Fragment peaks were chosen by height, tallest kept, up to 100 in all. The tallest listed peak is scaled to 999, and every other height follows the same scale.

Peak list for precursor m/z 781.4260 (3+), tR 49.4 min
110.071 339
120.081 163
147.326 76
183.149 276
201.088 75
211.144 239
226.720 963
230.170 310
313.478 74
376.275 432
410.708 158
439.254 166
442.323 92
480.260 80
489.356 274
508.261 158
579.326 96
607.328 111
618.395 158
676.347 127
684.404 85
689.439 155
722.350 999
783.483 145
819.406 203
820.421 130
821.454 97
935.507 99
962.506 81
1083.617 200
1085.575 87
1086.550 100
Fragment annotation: 722.350 [b4] | 376.275 [y1] | 230.170 [intact tag] | 183.149 [internal PL-28] | 489.356 [y2] | 211.144 [internal PL] | 819.406 [b5] | 439.254 [internal PLLD] | 618.395 [y3] | 508.261 [b2] | 689.439 [y4] | 820.421 [b5+i] | 607.328 [b3] | 935.507 [y6] | 579.326 [a3] | 480.260 [a2] | 201.088 [internal AE]
Assignment: (+229.16)-DYVDPPPAPLLDMAELK(+229.16) (0.99)
PTMs: a TMT 6/10/11-plex tag on the N-terminus and a TMT 6/10/11-plex tag on K17 | Mass error: -3.6 ppm | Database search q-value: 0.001 | Species: Arabidopsis thaliana | Residues whose order the peaks leave open: D1-Y2, P6-L11, D12-M13

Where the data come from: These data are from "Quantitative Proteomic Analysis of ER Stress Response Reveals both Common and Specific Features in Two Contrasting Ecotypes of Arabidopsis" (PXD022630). The material is from Arabidopsis thaliana. The sample: material: whole seedlings. The peptides result from digestion with trypsin. Mass spectrometer: Q Exactive. Fragmentation method: HCD.